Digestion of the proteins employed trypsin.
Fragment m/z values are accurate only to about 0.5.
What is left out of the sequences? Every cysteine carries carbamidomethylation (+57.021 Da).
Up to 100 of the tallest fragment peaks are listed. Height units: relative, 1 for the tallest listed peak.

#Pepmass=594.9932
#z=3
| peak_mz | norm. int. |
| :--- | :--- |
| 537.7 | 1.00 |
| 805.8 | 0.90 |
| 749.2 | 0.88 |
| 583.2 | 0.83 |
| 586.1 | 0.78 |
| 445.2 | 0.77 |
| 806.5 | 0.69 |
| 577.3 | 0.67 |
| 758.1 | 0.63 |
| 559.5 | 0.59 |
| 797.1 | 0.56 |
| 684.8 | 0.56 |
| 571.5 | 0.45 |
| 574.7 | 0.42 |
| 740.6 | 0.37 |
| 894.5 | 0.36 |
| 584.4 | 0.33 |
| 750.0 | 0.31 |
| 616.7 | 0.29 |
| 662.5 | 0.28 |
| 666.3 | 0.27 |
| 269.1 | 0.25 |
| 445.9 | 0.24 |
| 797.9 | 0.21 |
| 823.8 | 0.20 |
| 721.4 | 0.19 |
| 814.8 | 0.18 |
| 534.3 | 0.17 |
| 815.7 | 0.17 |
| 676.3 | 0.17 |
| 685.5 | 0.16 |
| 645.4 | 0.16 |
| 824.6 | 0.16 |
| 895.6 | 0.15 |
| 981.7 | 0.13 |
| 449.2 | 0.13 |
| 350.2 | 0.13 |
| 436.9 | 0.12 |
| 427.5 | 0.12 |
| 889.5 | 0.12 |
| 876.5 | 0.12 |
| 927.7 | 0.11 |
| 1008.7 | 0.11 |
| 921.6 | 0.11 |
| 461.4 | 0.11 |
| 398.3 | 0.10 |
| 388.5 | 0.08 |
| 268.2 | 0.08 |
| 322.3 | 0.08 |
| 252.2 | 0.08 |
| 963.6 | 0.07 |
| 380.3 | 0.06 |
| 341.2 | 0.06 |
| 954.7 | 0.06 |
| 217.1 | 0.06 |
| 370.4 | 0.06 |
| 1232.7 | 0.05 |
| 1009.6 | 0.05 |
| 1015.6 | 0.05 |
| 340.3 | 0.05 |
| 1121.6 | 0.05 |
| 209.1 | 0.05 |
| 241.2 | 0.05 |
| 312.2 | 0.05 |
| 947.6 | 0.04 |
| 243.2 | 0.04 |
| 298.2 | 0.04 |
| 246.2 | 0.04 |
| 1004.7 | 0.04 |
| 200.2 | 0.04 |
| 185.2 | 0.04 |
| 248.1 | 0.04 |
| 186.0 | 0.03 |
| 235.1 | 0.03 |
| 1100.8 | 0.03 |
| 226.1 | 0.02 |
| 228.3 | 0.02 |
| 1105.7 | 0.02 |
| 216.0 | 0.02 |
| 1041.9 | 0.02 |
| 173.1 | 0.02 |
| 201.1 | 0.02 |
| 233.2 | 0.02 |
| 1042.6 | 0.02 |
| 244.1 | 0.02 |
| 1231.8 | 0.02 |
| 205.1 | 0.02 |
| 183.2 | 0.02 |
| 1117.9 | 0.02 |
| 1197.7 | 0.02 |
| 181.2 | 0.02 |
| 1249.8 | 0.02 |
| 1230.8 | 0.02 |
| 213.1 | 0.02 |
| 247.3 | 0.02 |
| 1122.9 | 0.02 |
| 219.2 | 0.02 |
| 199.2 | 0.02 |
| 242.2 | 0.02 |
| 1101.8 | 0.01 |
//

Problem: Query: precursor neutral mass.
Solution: Take the m/z, subtract 1.00728, multiply what remains by 3, and you get 1781.958 Da.

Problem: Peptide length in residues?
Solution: Its length is 15 residues.

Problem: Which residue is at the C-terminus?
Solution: Lysine [K].

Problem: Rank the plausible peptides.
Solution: ATLEK[Label:13C(6)15N(2)]DIDNLQK[Label:13C(6)15N(2)]ENK[Label:13C(6)15N(2)]
Certainty: secure, 99%
Could also be: nothing close

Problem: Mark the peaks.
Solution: 173.1 is b2, 252.2 is y2-NH3, 269.1 is y2, 380.3 is y3-H2O, 388.5 is y6++, 398.3 is y3, 445.2 is y7++, 534.3 is y4, 537.7 is y13+++, 559.5 is y9++, 571.5 is y14+++, 645.4 is y5-NH3, 662.5 is y5, 666.3 is b6, 684.8 is y11++, 749.2 is y12++ or b13-H2O++, 758.1 is b13++, 805.8 is y13++, 814.8 is b14++, 876.5 is b8-H2O, 889.5 is y7, 894.5 is b8, 895.6 is b8 M+1, 1004.7 is y8, 1008.7 is b9, 1009.6 is b9 M+1, 1121.6 is b10, 1232.7 is y10

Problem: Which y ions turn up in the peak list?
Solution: y2, y3, y4, y5, y6, y7, y8, y9, y10, y11, y13 and y14.